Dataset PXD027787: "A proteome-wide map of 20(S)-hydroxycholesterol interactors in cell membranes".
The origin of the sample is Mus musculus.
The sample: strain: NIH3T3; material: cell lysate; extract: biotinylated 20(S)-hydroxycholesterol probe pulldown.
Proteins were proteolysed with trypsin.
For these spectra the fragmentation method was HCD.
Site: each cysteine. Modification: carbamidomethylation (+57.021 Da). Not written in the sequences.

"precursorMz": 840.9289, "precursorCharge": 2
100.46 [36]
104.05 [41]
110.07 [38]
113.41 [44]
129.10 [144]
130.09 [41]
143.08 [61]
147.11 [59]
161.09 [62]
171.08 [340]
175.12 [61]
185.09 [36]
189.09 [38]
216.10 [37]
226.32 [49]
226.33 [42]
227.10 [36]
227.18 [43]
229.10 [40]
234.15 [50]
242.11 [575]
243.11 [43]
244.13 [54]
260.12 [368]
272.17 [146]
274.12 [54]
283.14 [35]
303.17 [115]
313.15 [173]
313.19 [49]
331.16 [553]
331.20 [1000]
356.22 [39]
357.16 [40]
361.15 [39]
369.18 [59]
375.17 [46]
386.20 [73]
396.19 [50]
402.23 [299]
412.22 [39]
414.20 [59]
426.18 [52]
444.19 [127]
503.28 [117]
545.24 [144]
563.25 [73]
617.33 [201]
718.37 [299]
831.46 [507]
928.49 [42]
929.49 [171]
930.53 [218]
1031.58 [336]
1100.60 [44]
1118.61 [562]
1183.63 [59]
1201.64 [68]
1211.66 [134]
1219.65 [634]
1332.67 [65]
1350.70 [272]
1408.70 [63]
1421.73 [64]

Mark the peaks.
| m/z | ion |
|---|---|
| 331.20 | y3+ |
| 1219.65 | y12+ |
| 242.11 | b3-H2O+ |
| 1118.61 | y11+ |
| 331.16 | b4+ |
| 831.46 | y8+ |
| 260.12 | b3+ |
| 171.08 | b2-H2O+ |
| 1031.58 | y10+ |
| 718.37 | y7+ |
| 402.23 | y4+ |
| 1350.70 | y13+ |
| 930.53 | y9+ |
| 617.33 | y6+ |
| 313.15 | b4-H2O+ |
| 129.10 | y1-H2O+ |
| 545.24 | b6-H2O+ |
| 444.19 | b5-H2O+ |
| 503.28 | y5+ |
| 303.17 | a4+ |
| 563.25 | b6+ |
| 1201.64 | y12-H2O+ |
| 1332.67 | y13-H2O+ |
| 1421.73 | y14+ |
| 161.09 | a2+ |
| 143.08 | internal AA |
| 147.11 | y1+ |
| 244.13 | internal TAA |
| 274.12 | internal AAM |
| 234.15 | y2+ |
| 313.19 | y3-H2O+ |
| 375.17 | internal TAAM |
| 1100.60 | y11-H2O+ |
| 130.09 | y1-NH3+ |
| 104.05 | imm. M |
| 189.09 | b2+ |
| 216.10 | internal TN |
| 185.09 | internal PS |

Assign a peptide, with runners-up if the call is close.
{"STAAMTSTVLTNTAPSK": 0.99}

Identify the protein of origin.
Mitochondrial antiviral-signaling protein (Mavs, Q8VCF0), residues 309 to 325.

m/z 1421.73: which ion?
m/z: 1421.73 | Ion: y14+ | Description: the last 14 residues (AMTSTVLTNTAPSK), charge 1+

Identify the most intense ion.
At m/z 331.20 the ion is y3+, which denotes the last 3 residues (PSK), charge 1+.

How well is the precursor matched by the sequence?
m/z calculated: 840.9273. Resulting error: +1.9 ppm.